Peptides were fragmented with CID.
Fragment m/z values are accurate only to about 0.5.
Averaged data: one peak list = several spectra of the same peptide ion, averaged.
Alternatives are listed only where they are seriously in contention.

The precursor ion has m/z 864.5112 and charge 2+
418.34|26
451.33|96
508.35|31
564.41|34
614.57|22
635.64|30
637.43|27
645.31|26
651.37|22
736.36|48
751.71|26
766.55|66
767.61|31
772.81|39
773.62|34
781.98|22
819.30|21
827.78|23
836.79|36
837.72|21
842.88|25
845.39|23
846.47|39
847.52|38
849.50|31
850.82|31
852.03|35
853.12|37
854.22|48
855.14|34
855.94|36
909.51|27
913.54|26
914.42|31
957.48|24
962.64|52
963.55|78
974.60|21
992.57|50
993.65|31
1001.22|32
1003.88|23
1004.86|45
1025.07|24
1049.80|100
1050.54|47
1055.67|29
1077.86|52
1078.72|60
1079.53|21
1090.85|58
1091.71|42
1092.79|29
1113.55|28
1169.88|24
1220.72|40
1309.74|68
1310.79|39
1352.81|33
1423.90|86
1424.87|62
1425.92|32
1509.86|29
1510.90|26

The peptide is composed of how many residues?
Peptide length = 10 residues.

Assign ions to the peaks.
y1 (451.33) | y2 (508.35) | y3 (637.43) | y4 (736.36) | y5 (849.50) | y6 (962.64) | y7 (1077.86) | y9 (1352.81) | b3 (651.37) | b4 (766.55) | b6 (992.57) | b8 (1220.72) | b6-H2O (974.60) | b4 isotope (767.61) | b6 isotope (993.65)

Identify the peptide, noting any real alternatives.
[iTRAQ8plex]-AFQDLIVEGK[iTRAQ8plex]
Posterior probability: 99%
Other contenders: n/a